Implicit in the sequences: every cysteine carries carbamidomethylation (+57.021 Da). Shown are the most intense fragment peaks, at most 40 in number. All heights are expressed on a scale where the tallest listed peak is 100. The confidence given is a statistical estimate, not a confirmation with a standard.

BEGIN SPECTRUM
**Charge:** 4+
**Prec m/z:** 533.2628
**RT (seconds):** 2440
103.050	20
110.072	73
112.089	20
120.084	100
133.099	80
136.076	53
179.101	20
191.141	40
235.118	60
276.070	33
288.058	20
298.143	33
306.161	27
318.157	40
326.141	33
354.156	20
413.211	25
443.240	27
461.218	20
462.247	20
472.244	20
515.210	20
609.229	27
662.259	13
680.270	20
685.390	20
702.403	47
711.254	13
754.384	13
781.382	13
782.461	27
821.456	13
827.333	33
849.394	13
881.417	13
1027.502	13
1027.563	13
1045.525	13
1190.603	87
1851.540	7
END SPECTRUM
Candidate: DCLYGAFIYSTHPHAHIK (prob. 90%)
Modifications: only the fixed ones | Mass error: +3.2 ppm | Bond coverage: 7 of 17 | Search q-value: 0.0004 | Observed mass: 2129.022 Da | Residues whose order the peaks leave open: D1-C2, L3-G5, S10-H12, P13-K18
Interpreted peaks:
| m/z | ion |
|---|---|
| 110.072 | imm H |
| 120.084 | imm F |
| 136.076 | imm Y |
| 235.118 | HP internal |
| 276.070 | b2 |
| 462.247 | y8-NH3++ |
| 609.229 | b5 |
| 662.259 | b6-H2O |
| 680.270 | b6 |
| 685.390 | y6-NH3 |
| 702.403 | y6 |
| 827.333 | b7 |
| 1027.563 | y9 |
| 1190.603 | y10 |

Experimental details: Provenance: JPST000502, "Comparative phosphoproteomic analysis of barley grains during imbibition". Sample conditions: organism: Hordeum vulgare; strain: Golden Promise; material: embryo; extract: phosphopeptide enrichment (HAMMOC, titania). Proteolysis was carried out with trypsin. Acquired on TripleTOF 5600.